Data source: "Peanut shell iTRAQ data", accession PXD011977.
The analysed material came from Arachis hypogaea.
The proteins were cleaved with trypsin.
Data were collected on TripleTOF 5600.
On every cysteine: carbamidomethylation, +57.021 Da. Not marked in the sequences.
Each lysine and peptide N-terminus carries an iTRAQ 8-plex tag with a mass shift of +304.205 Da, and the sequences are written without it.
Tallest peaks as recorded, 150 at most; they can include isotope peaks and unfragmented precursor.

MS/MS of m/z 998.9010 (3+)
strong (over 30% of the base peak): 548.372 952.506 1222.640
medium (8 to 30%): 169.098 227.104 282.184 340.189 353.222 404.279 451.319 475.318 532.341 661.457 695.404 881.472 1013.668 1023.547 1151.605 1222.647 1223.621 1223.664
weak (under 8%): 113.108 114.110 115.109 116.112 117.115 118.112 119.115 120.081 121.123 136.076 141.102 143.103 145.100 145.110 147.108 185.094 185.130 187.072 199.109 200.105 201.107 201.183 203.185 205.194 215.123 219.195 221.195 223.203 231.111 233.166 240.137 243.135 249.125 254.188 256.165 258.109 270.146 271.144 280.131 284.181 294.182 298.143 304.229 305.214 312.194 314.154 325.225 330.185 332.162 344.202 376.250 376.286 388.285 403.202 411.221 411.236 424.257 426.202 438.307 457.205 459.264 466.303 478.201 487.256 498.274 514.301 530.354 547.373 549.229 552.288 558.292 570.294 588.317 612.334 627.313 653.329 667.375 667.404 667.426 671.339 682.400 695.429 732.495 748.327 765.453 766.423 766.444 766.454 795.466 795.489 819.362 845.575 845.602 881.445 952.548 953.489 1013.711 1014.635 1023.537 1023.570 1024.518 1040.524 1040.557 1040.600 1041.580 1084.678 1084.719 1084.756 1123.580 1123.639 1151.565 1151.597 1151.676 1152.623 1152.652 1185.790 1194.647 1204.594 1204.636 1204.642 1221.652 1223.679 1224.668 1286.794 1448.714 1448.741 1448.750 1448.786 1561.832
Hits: {"VAGYADAAQAPELFTTAPALAIPK": "high, 99%"}
Monoisotopic mass: 2993.6687 Da | Precursor error: +4.2 ppm | Share of listed intensity explained: 66% | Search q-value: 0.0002 | Protein's organism: Arachis hypogaea
Fragment matches: y2 (548.372); b10 (1222.640); b7 (952.506); int PE (227.104); b6 (881.472); y7 (1013.668); b1 (404.279); int PEL (340.189); int APAL (353.222); int AP (169.098); int PAL (282.184); b4 (695.404); y21-NH3^2 (1223.664); y1 (451.319); b2 (475.318); b3 (532.341); y3 (661.457); b8 (1023.537); int PE-CO (199.109); int AP-CO (141.102); cleaved tag (305.214); reporter (121.123); y4 (732.495); reporter (116.112); reporter (113.108); reporter (115.109); reporter (118.112); b5 (766.454); int AQ (200.105); int PELF (487.256); reporter (114.110); reporter (117.115); int PALAI (466.303); b9 (1151.597); int APA (240.137); reporter (119.115); a1 (376.286); y12-NH3^2 (765.453); int APEL (411.221); b12 (1448.741); immonium Y (136.076); y8 (1084.719); y10 (1286.794); int AL (185.130); b13 (1561.832); y5 (845.575); b10-H2O (1204.642); int ADA (258.109); int AD (187.072); int EL (243.135); int TAP (270.146); int ALA (256.165); int FT (249.125); a10 (1194.647); int QAPE (426.202)